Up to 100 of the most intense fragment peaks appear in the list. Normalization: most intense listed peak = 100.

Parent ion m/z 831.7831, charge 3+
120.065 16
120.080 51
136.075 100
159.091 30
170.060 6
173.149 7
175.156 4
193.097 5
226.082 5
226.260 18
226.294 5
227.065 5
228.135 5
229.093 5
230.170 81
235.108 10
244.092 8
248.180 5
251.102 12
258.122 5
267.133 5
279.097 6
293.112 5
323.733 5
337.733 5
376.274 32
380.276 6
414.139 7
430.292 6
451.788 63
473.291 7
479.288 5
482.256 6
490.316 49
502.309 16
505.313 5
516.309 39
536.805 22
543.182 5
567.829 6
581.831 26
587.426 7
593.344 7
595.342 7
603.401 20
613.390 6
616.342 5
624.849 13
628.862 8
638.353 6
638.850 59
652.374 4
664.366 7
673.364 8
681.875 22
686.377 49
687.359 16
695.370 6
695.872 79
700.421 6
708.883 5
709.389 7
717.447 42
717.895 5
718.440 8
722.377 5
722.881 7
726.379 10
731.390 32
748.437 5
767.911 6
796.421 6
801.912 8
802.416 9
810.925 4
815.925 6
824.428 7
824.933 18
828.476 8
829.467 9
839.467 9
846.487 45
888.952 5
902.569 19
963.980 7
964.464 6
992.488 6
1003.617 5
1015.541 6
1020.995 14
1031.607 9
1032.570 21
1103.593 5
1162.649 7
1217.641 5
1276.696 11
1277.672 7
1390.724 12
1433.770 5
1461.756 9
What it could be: {"[TMT6plex]-K[TMT6plex]SIDEMNNAWENLNK[TMT6plex]": 0.99}
Mods: a TMT 6/10/11-plex tag on the N-terminus, a TMT 6/10/11-plex tag on K1 and a TMT 6/10/11-plex tag on K15 | Chemical formula: C100[13C]12H180N25[15N]3O33S | Calculated mass: 2492.3302 Da | Cleavages seen: 13 of 14 | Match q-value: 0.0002 | Source protein: Microtubule-actin cross-linking factor 1, isoforms 6/7 (MACF1, O94854) | Species: Homo sapiens
Peak assignments: y1 376.274; y2 490.316; y3 603.401; y4 717.447; y5 846.487; y6 1032.570; y7 1103.593; y8 1217.641; b1 587.426; b2++ 337.733; b4 902.569; b4++ 451.788; b5 1031.607; b5++ 516.309; b6 1162.649; b6++ 581.831; b7 1276.696; b7++ 638.850; b8 1390.724; b8++ 695.872; b9++ 731.390; b10++ 824.428; b11++ 888.952; y2-NH3 473.291; y4-NH3 700.421; y5-H2O 828.476; y5-NH3 829.467; y6-NH3 1015.541; b8-NH3++ 687.359; b9-H2O++ 722.377; b9-NH3++ 722.881; a5 1003.617; EN-H2O internal 226.082; NL internal 228.135; NN internal 229.093; EN internal 244.092; AW internal 258.122; Imm-W 159.091; cleaved tag 230.170

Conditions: The sample was sourced from Homo sapiens. The sample: strain: SaOS-2; material: osteosarcoma cells; tmt mix: MST4 overexpression and empty vector control, three replicates each. Digestion was done with trypsin. The spectra come from Orbitrap Fusion, and fragmentation was by HCD.